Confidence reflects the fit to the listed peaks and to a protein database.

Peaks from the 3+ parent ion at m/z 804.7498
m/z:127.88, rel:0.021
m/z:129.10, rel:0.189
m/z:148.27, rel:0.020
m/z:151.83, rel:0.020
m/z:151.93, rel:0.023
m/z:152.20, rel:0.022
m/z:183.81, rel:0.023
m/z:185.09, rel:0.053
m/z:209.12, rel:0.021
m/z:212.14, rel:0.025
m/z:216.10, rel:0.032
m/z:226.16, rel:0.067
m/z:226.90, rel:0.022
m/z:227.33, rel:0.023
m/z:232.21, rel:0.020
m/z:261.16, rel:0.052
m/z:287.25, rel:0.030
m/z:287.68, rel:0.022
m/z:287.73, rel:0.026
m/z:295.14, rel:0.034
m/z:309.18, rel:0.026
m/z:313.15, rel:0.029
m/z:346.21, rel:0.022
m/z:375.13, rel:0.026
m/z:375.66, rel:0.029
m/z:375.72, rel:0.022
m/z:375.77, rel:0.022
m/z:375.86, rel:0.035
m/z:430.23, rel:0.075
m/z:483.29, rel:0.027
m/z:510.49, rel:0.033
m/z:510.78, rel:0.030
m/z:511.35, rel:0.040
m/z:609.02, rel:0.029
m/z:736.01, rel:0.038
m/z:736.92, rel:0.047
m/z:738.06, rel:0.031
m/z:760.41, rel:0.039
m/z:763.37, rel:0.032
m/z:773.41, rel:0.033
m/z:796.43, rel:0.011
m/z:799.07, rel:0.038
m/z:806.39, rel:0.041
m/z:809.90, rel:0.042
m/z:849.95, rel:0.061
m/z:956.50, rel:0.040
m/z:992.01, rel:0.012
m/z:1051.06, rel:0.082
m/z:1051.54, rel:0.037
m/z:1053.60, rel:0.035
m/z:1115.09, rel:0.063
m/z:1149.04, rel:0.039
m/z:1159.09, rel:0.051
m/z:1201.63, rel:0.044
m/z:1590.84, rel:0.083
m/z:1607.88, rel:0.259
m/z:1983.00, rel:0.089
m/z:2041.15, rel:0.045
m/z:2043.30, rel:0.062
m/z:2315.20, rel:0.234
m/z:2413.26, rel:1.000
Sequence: PSQSTNVLGEAKKLNESQAPKAD 0.90
PTMs: none | Calculated monoisotopic mass: 2411.2292 Da | Error: -0.7 ppm | Explained intensity: 18% | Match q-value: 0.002 | Source protein: Immunoglobulin G-binding protein A (spa, P38507) | Species: Staphylococcus aureus | Residues whose order the peaks leave open: S4-V7, L8-Q18, P20-D23
Fragment assignments: 185.09 b2, 295.14 b3-H2O, 313.15 b3, 430.23 y4, 799.07 precursor-NH3+++, 849.95 y16++, 956.50 b18++, 992.01 b19++, 1983.00 b19, 2315.20 y22

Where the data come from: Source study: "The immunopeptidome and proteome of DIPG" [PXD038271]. Taxon: Homo sapiens. Immunopeptidomics of patient-derived diffuse intrinsic pontine glioma (DIPG) cell lines to find HLA class I-presented peptide targets for immunotherapy. Four HLA-A*02:01-positive cell lines were lysed and HLA complexes captured sequentially, first with the anti-HLA-A2 antibody BB7.2, then with the pan class I antibody W6/32, giving one run per antibody per line. Recorded for this sample: strain: SU-DIPG35; material: cultured cells; health: diffuse intrinsic pontine glioma; medium: tumor stem medium; extract: HLA-A2 peptide pull-down (BB7.2); method: Q Exactive Plus, nanoLC-MS/MS DDA. These are peptides measured without any protease digest.